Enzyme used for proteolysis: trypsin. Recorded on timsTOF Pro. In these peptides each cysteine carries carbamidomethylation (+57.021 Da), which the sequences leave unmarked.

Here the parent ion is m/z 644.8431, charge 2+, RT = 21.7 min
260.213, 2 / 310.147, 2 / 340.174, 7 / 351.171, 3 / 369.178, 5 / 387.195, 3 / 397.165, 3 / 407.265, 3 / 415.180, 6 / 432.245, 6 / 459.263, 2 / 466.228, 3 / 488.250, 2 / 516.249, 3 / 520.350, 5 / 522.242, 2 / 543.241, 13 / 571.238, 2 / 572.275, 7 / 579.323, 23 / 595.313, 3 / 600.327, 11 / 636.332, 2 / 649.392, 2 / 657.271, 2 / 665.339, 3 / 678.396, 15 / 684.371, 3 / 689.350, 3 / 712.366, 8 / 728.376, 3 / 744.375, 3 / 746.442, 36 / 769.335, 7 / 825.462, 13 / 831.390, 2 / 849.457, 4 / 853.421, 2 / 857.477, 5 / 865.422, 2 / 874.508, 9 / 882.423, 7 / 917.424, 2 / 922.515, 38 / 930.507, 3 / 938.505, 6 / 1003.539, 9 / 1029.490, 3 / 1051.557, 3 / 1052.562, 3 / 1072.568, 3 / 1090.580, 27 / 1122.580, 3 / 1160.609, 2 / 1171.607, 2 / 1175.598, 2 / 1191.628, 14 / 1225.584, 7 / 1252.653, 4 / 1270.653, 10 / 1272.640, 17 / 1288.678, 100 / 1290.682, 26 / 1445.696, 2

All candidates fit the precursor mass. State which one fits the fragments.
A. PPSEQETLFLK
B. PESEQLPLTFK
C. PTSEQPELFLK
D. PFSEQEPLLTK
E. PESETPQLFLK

The answer is C. Matched b and y fragment ions: 6 for A, 2 for B, 13 for C, 1 for D and 6 for E.

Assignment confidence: very strong, 99%
Peak identities: 407.265: y3 | 415.180: b4 | 520.350: y4 | 543.241: b5 | 636.332: prec-NH3++ | 649.392: y5 | 746.442: y6 | 769.335: b7 | 857.477: y7-NH3 | 874.508: y7 | 882.423: b8 | 1003.539: y8 | 1029.490: b9 | 1072.568: y9-H2O | 1090.580: y9 | 1191.628: y10 | 1288.678: prec